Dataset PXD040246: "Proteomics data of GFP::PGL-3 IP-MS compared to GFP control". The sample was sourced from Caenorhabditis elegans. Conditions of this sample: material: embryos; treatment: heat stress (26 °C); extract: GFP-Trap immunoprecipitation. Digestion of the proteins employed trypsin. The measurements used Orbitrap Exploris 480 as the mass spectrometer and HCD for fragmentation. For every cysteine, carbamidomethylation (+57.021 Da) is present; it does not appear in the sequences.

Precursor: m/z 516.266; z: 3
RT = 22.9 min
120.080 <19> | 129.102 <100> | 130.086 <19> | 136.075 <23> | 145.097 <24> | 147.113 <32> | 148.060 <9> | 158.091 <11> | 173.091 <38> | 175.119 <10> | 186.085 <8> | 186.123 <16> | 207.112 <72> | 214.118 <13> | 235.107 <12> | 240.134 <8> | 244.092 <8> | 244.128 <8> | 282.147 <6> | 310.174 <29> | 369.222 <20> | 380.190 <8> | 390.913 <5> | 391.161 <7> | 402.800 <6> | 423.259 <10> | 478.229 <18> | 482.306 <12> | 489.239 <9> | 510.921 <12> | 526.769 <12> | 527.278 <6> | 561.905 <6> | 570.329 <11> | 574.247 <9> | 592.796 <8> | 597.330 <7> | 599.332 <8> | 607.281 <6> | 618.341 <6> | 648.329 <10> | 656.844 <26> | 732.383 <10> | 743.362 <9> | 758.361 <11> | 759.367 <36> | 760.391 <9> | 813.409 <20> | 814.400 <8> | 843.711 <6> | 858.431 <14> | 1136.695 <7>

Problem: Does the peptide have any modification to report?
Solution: The answer is no.

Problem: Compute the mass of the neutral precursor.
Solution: The calculation (m/z − 1.00728) × 3 returns 1545.776 Da.

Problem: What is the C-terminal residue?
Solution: K, lysine.

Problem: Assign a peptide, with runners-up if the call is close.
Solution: SFKDQKNEFIYK (0.99)

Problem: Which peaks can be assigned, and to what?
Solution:
147.11,y1
310.17,y2
423.26,y3
570.33,y4
813.41,y6
592.80,y9++
656.84,y10++
235.11,b2
478.23,b4
489.24,b8++
129.10,y1-H2O
130.09,y1-NH3
526.77,y8-NH3++
648.33,y10-NH3++
207.11,a2
244.09,int DQ
244.13,int KD
391.16,int NEF
120.08,imm(F)
136.08,imm(Y)

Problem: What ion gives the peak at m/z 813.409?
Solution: For m/z 813.409, the assignment is y6: the last 6 residues (NEFIYK), charge 1+.